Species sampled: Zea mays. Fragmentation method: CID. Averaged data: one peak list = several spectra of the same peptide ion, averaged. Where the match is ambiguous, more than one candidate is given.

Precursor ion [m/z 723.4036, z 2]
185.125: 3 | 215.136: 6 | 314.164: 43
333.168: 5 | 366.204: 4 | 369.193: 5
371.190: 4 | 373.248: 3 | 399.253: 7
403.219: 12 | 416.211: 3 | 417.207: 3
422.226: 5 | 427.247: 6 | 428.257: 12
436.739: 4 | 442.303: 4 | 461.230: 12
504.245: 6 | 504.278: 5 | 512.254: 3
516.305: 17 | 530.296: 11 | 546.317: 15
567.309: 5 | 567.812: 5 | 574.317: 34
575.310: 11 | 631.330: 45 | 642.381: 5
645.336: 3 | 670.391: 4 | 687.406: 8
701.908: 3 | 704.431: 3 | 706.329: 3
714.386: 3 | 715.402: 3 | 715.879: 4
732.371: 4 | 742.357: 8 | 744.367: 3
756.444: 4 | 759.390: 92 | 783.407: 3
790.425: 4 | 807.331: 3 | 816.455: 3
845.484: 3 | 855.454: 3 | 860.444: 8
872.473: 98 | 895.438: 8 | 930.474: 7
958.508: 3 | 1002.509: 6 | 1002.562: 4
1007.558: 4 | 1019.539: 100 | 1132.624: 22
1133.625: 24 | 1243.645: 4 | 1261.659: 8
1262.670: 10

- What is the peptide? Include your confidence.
  ALELFLQDLIDR - 99%

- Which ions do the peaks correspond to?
  185.125 is b2, 314.164 is b3, 371.190 is y6-H2O^2, 399.253 is a4, 403.219 is y3, 427.247 is b4, 436.739 is y7^2, 504.245 is FLQD internal, 516.305 is y4, 546.317 is a5, 574.317 is b5, 631.330 is y5, 687.406 is b6, 714.386 is precursor-H2O^2, 742.357 is y6-NH3, 759.390 is y6, 855.454 is y7-NH3, 872.473 is y7, 930.474 is b8, 1002.509 is y8-NH3, 1019.539 is y8, 1132.624 is y9, 1133.625 is y9+i, 1243.645 is y10-H2O, 1261.659 is y10, 1262.670 is y10+i

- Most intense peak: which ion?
  The ion y8 gives the peak at m/z 1019.539; it corresponds to the last 8 residues (FLQDLIDR), charge 1+.

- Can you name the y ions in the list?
  y3, y4, y5, y6, y7, y8, y9 and y10.

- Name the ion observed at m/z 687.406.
  m/z 687.406 is due to b6, that is, the first 6 residues (ALELFL), charge 1+.